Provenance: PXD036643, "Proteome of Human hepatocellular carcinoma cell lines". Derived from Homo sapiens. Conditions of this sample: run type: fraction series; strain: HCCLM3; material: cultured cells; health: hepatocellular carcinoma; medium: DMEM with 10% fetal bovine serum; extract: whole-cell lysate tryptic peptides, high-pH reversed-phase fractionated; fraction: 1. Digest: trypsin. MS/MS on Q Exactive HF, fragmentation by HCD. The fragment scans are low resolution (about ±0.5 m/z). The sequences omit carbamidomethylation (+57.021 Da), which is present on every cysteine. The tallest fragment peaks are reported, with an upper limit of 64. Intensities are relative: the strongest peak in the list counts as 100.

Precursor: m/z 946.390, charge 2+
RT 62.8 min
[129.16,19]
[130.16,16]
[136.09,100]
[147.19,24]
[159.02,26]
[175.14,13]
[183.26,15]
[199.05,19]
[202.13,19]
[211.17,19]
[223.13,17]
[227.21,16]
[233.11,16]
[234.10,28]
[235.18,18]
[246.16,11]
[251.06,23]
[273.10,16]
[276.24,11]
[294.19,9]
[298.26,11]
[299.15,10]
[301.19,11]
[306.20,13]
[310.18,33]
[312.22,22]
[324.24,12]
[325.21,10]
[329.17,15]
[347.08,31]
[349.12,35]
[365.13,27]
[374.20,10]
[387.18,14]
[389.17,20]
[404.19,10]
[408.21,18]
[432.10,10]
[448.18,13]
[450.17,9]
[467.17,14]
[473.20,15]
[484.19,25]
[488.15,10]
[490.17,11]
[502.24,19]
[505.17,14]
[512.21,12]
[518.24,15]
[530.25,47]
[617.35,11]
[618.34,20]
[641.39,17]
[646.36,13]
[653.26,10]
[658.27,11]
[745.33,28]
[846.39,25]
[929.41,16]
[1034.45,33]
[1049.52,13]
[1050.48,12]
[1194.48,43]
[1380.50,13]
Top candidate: YSNFWCGMTSQGYYK, very high
Mods: only the fixed ones
Monoisotopic mass: 1890.7705 Da
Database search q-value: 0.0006
Measured neutral mass: 1890.765 Da
Peaks accounted for:
147.19	y1
310.18	y2
473.20	y3
530.25	y4
658.27	y5
745.33	y6
846.39	y7
1034.45	y9
1194.48	y10
1380.50	y11
251.06	b2
365.13	b3
512.21	b4
129.16	y1-18
233.11	b2-18
347.08	b3-18
223.13	a2
484.19	a4
159.02	imm. W